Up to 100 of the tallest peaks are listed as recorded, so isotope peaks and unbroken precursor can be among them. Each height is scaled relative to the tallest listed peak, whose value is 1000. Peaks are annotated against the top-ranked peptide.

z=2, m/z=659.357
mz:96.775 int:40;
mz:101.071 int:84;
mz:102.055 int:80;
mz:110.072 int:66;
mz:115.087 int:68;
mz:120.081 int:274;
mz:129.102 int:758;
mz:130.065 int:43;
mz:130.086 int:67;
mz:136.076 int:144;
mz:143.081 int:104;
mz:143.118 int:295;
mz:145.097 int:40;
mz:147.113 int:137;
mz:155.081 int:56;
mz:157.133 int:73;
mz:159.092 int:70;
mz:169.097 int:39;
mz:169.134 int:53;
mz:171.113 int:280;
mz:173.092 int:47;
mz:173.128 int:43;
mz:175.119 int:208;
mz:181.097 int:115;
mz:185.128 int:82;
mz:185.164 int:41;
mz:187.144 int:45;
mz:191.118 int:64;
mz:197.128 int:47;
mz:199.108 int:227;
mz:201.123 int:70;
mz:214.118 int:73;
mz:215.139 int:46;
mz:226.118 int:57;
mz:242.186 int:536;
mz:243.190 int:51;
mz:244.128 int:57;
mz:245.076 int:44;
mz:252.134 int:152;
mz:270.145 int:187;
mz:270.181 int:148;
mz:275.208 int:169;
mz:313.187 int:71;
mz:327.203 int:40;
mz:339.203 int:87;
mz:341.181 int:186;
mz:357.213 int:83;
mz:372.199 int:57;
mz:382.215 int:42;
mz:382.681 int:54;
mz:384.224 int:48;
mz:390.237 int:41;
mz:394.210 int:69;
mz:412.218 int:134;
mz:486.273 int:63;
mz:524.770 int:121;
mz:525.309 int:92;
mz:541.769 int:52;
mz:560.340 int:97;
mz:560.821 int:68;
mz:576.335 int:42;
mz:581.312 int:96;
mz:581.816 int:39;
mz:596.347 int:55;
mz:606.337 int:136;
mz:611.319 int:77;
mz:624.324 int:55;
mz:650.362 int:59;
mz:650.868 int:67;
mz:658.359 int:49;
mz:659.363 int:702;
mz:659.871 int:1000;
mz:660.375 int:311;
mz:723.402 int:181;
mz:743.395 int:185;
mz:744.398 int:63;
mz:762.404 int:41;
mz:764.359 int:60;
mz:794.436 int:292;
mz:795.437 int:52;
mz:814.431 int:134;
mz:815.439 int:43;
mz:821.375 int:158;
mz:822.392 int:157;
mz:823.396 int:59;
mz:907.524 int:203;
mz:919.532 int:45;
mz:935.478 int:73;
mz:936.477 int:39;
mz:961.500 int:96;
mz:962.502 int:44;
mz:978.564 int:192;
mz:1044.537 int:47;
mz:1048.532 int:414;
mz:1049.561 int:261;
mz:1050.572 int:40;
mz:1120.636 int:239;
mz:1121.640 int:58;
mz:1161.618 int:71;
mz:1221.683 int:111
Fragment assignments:
110.072,imm(H)
120.081,imm(F)
129.102,a1
175.119,y1
242.186,a2
243.190,a2 isotope
270.181,b2
339.203,b3-H2O
357.213,b3
372.199,y6(2+)
486.273,b4-H2O
524.770,y9(2+)
581.312,y10(2+)
581.816,y10(2+) isotope
606.337,y5
743.395,y6
744.398,y6 isotope
814.431,y7
815.439,y7 isotope
961.500,y8
962.502,y8 isotope
1048.532,y9
1161.618,y10
Sequence: (cam)-VLSFAHGFNIR (fair)

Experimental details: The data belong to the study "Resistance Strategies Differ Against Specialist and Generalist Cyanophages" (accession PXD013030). Sample conditions: organism: Synechococcus; treatment: cyanophage infection. Peptides were produced with trypsin as the protease. MS instrument: Q Exactive | fragmentation: HCD.